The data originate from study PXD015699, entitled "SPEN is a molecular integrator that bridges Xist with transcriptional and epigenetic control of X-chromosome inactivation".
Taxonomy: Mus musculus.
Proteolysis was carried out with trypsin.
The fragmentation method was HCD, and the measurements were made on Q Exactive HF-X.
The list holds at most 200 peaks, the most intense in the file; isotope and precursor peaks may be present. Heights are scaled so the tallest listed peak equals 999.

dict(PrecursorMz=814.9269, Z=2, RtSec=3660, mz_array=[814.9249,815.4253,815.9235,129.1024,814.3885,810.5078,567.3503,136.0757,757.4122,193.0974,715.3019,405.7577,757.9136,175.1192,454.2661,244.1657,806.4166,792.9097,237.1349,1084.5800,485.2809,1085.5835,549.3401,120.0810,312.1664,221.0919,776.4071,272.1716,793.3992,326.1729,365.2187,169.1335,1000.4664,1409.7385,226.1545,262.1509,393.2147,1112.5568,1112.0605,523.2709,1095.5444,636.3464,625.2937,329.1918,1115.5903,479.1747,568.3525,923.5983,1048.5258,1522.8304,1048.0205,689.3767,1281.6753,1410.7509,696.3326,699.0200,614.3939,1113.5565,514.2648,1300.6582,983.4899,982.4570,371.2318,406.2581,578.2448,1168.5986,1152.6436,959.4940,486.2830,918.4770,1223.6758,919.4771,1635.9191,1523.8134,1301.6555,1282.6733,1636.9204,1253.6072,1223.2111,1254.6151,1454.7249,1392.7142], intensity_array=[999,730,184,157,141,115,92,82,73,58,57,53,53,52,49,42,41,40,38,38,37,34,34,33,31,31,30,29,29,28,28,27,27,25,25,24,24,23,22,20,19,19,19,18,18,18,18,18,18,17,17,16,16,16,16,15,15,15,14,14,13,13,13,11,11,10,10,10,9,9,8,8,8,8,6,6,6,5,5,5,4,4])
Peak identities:
175.1192 y1+
329.1918 y3+
959.4940 y9+
1115.5903 y11+
636.3464 y12++
757.4122 y14++
514.2648 b4+
1300.6582 b12+
1454.7249 b14+
312.1664 y3-NH3+
806.4166 prec-NH3++
814.9249 prec++
757.9136 y14++ iso1
815.4253 prec++ iso1
815.9235 prec++ iso2
1301.6555 b12+ iso1
Leading candidate: DLERGVEICIATPGR
Posterior probability: 0.90
Molecular formula: C68H117N21O23S; Share of listed intensity explained: 54%; Backbone bonds with an ion: 6 of 14; Measured neutral mass: 1627.839 Da; Order taken from the database: L2-E3, G5-V6, E7-T12, P13-G14
Further peaks fit a co-eluting peptide: GYEEVHVPALKPKPFGSEEQLLPVEKLPK/4 at m/z 815.45, with b2+ 221.0919, y2+ 244.1657, b4+ 479.1747, b5+ 578.2448, b6+ 715.3019, y7+ 810.5078, y8+ 923.5983, b9+ 982.4570, b10+ 1095.5444